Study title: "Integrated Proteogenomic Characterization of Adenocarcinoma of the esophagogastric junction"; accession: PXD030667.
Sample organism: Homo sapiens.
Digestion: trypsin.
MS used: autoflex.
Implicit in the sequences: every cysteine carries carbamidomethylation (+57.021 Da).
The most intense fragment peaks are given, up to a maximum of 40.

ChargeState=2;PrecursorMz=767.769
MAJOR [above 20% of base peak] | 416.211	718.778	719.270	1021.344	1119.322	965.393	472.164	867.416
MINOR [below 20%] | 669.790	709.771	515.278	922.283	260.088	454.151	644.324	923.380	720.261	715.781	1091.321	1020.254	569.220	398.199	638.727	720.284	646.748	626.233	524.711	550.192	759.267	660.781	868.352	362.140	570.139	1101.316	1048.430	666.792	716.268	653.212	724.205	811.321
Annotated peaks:
b3	260.088
y4-18	398.199
y4	416.211
b5-98	472.164
y5	515.278
y10-98^2	524.711
int PGS[+79.9663]EV	550.192
b6-98	569.220
b5	570.139
b7-98	626.233
y6	644.324
y12-98^2	646.748
prec-98^2	718.778
b7	724.205
prec-17^2	759.267
y7	811.321
y9-98	867.416
y8	868.352
b9-98	922.283
y9	965.393
b9	1020.254
b10-98	1021.344
y10-98	1048.430
a10	1091.321
b10-18	1101.316
b10	1119.322
Leading candidate: SGDET[+79.9663]PGS[+79.9663]EVPGDK (98%)
Mods: phosphorylation on T5 and phosphorylation on S8; Chemical formula: C55H89N15O32P2; Intensity explained: 73%; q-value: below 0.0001; Precursor neutral mass: 1533.523 Da; Residues whose order the peaks leave open: S1-D3, E4-T5, P11-K14